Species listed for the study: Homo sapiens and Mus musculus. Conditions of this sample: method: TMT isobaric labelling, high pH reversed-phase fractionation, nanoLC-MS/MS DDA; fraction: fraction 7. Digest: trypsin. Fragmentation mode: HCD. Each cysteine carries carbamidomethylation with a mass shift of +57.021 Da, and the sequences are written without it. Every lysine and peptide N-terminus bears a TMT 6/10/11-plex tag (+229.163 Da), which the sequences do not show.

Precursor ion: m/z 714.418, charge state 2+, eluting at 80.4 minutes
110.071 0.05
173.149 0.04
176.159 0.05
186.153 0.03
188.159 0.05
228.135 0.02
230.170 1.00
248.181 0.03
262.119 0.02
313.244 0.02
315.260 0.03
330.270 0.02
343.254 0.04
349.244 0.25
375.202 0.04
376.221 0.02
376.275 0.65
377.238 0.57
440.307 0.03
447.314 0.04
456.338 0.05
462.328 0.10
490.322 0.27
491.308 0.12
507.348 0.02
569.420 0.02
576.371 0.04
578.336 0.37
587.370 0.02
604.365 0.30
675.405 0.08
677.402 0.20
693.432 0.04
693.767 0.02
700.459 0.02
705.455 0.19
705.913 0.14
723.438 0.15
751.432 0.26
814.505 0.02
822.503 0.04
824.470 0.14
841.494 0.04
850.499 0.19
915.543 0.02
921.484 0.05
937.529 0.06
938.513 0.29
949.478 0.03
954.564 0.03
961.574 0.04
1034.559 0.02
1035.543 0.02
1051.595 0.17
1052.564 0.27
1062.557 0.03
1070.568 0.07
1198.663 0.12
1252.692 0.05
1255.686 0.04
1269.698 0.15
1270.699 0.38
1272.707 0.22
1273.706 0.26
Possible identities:
#1 FINFVSDK | 99%
Matched intensity: 68%
Bonds covered: 7 of 7
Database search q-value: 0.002
Species: Mus musculus
Measured neutral mass: 1426.821 Da
Residues the ladder does not order: none
Fragment annotation: {"376.28": "y1 +K", "578.34": "y3 +SD", "677.40": "y4 +V", "824.47": "y5 +F", "938.51": "y6 +N", "1051.60": "y7 +I", "377.24": "b1 +F", "490.32": "b2 +I", "604.37": "b3 +N", "751.43": "b4 +F", "850.50": "b5 +V", "937.53": "b6 +S", "1052.56": "b7 +D", "921.48": "y6-NH3", "1034.56": "b7-H2O", "1035.54": "b7-NH3", "349.24": "a1", "462.33": "a2", "576.37": "a3", "723.44": "a4", "822.50": "a5", "228.14": "IN internal", "262.12": "NF internal", "375.20": "INF internal", "230.17": "tag ion"}